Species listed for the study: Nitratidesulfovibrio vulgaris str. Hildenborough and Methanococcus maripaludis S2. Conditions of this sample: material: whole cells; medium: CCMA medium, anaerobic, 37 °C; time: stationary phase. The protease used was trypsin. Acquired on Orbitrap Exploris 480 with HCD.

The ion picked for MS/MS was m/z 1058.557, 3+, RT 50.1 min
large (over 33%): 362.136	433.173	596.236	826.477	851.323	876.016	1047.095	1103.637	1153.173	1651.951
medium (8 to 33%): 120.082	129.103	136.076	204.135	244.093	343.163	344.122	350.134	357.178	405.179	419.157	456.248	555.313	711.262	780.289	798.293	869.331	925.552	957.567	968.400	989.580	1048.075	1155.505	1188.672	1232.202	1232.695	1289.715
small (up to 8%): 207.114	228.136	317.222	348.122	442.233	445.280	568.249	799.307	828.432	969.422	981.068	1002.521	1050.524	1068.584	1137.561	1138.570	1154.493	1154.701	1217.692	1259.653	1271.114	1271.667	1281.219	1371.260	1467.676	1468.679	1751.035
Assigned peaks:
m/z 129.10: y1-H2O
m/z 136.08: imm Y
m/z 204.14: y2
m/z 228.14: QV internal
m/z 244.09: DQ internal
m/z 317.22: y3
m/z 343.16: DQV internal
m/z 344.12: b3-H2O
m/z 350.13: AYD internal
m/z 357.18: LDQ internal
m/z 362.14: b3
m/z 405.18: a4
m/z 433.17: b4
m/z 442.23: DQVV internal
m/z 445.28: y4
m/z 456.25: VLDQ internal
m/z 596.24: b5
m/z 711.26: b6
m/z 780.29: b7-H2O
m/z 798.29: b7
m/z 826.48: y15²⁺
m/z 851.32: b8-H2O
m/z 869.33: b8
m/z 876.02: y16²⁺
m/z 925.55: y17²⁺
m/z 968.40: b9
m/z 981.07: y18-NH3²⁺
m/z 989.58: y18²⁺
m/z 1002.52: y9
m/z 1047.10: y19²⁺
m/z 1103.64: y20²⁺
m/z 1153.17: y21²⁺
m/z 1188.67: y22²⁺
m/z 1232.20: y23²⁺
m/z 1232.70: y23²⁺ isotope
m/z 1281.22: y24-NH3²⁺
m/z 1289.72: y24²⁺
m/z 1371.26: y25²⁺
m/z 1651.95: y15
m/z 1751.04: y16
Assignment: [-17.0265]-QSYAYDSAVLDQVVPALVLRPTETEQLGK (99%)
Chemical formula: C142H225N35O47 | Explained intensity: 83% | Bond coverage: 16 of 28 | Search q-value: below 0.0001 | Organism: Nitratidesulfovibrio vulgaris